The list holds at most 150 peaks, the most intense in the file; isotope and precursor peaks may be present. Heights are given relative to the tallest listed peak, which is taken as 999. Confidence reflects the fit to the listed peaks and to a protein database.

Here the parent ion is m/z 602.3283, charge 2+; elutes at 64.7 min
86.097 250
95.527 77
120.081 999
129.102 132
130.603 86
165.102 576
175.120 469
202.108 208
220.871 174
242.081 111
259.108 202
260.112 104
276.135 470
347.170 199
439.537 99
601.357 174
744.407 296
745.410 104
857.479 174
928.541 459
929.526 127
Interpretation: FQALNQVLDR (0.90)
Calculated monoisotopic mass: 1202.6408 Da
Share of listed intensity explained: 66%
Bonds covered: 4 of 9
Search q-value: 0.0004
From protein: Oxidoreductase, aldo/keto reductase family protein (SPD_0693, A0A0H2ZLY3)
Organism: Streptococcus pneumoniae
Precursor neutral mass: 1202.642 Da
Order taken from the database: F1-Q2, N5-D9
Identified fragments: [(86.097, "Imm-L/I"), (120.081, "Imm-F"), (175.120, "y1"), (259.108, "b2-NH3"), (276.135, "b2"), (347.170, "b3"), (744.407, "y6"), (745.410, "y6+i"), (857.479, "y7"), (928.541, "y8")]

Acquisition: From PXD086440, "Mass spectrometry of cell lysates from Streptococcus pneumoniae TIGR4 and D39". The study covers Streptococcus pneumoniae TIGR4 and Streptococcus pneumoniae D39. The peptides come from proteins digested with trypsin. Instrument = Q Exactive HF.